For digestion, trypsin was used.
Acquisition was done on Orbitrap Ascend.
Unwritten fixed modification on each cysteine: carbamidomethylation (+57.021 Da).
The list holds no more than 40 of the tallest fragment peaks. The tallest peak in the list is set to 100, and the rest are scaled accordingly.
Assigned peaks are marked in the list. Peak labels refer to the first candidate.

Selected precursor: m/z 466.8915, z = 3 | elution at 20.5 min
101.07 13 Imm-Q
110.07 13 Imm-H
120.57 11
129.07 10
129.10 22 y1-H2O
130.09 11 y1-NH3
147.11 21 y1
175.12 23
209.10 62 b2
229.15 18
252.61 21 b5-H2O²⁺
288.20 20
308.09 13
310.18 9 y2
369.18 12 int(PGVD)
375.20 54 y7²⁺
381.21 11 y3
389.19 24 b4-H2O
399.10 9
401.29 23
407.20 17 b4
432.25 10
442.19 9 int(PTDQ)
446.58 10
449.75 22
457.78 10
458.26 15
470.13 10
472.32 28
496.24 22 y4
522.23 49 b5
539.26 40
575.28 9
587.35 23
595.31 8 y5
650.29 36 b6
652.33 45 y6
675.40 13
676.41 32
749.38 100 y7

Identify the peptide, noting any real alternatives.
HAPTDQPGVDAYK
Estimated confidence: 99%